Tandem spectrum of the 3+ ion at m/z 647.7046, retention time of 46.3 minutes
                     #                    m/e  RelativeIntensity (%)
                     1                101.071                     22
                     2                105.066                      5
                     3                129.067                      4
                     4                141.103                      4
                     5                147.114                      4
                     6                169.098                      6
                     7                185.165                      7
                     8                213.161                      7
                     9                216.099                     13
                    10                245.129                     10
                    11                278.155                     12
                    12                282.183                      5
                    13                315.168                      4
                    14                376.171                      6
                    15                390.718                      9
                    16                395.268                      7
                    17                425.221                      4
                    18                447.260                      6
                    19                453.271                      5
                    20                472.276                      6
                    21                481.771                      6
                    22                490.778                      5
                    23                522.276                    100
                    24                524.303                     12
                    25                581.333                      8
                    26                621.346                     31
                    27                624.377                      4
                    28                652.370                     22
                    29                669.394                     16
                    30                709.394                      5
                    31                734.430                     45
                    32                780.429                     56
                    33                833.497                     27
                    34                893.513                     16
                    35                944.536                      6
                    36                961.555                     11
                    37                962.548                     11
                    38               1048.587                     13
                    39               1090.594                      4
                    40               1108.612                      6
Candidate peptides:
- APILEGAQIAQVIVPFM(+15.99)K, 90%
PTMs: oxidation on M17
Elemental formula: C90H149N21O24S
Monoisotopic mass: 1940.0805 Da
Matched intensity: 32%
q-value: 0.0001
Observed mass: 1940.092 Da
Stretches of unproven order: A1-P2, A10-M17
Assignments: imm Q at 101.071, a2 at 141.103, y1 at 147.114, b2 at 169.098, b3 at 282.183, b4 at 395.268, PILE internal at 453.271, b6 at 581.333, a7 at 624.377, b7 at 652.370, y13++ at 709.394, b8 at 780.429, b9 at 893.513, y9 at 1048.587

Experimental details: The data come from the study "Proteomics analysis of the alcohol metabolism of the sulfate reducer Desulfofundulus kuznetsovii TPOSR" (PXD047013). The origin of the sample is Desulfofundulus sp. TPOSR. Sample conditions: strain: TPOSR (DSM 110707); genome: GCF_011393055.1; material: cells; treatment: lactate (20 mM) as electron donor; time: mid-exponential phase. Digestion: trypsin. For these measurements the instrument was Orbitrap Exploris 480 and fragmentation was done by HCD.